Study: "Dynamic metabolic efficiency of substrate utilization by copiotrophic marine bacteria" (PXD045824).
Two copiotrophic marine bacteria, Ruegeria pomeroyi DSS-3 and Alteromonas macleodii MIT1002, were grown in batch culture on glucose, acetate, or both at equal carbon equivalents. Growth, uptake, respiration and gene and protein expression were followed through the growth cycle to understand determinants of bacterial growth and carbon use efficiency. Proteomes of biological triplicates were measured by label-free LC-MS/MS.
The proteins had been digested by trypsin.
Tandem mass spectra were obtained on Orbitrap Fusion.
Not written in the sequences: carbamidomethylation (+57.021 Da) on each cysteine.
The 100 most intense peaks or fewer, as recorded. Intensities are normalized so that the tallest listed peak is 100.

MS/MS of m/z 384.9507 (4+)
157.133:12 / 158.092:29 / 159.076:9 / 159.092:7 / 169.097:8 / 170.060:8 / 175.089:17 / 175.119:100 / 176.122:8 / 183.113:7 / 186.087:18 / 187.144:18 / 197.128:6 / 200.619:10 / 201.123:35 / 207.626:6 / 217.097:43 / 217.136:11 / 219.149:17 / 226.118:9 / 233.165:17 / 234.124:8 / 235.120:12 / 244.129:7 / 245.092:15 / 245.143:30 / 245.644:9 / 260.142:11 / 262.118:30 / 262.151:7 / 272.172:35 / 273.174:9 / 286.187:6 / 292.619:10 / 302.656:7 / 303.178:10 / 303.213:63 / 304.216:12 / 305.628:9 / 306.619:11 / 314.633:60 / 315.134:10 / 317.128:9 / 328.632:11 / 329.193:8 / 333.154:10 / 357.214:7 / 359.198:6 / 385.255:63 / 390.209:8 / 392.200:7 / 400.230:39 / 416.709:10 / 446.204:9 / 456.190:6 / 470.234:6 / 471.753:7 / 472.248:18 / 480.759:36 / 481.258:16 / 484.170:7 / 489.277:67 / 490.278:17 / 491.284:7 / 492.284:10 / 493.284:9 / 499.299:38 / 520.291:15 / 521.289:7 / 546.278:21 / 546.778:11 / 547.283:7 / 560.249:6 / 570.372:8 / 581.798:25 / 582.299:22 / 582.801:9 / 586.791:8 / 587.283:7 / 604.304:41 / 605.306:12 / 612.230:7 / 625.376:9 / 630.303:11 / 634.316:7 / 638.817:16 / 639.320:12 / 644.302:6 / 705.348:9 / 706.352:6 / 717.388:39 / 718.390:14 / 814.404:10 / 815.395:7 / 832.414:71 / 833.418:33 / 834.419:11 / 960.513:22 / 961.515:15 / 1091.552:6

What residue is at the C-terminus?
Arginine, symbol R.

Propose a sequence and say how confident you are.
IFNAMKDLDGEKR, secure, 99%

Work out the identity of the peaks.
y(1)-17 158.092, y(1) 175.119, y(1) isotope 176.122, internal NA 186.087, y(3)-18^2 207.626, a(2) 233.165, internal FN-28 234.124, internal KD 244.129, y(4)^2 245.143, y(4)^2 isotope 245.644, internal MK 260.142, internal FN 262.118, y(2)-17 286.187, y(5)^2 302.656, y(2) 303.213, y(2) isotope 304.216, internal NAM 317.128, internal FNA 333.154, internal KDL 357.214, y(6)^2 359.198, y(7)^2 416.709, internal AMKD 446.204, y(8)-18^2 471.753, y(4)-17 472.248, y(8)^2 480.759, y(8)^2 isotope 481.258, y(4) 489.277, y(4) isotope 490.278, y(4) 2nd isotope 491.284, y(9)^2 546.278, y(9)^2 isotope 546.778, y(9)^2 2nd isotope 547.283, b(5)-17 560.249, y(10)^2 581.798, y(10)^2 isotope 582.299, y(10)^2 2nd isotope 582.801, y(5)-17 587.283, y(5) 604.304, y(5) isotope 605.306, y(11)-17^2 630.303, y(11)^2 638.817, y(11)^2 isotope 639.320, y(6) 717.388, y(6) isotope 718.390, y(7)-18 814.404, y(7)-17 815.395, y(7) 832.414, y(7) isotope 833.418, y(7) 2nd isotope 834.419, y(8) 960.513, y(8) isotope 961.515, y(9) 1091.552

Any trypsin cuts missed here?
2, namely after K6 and K12.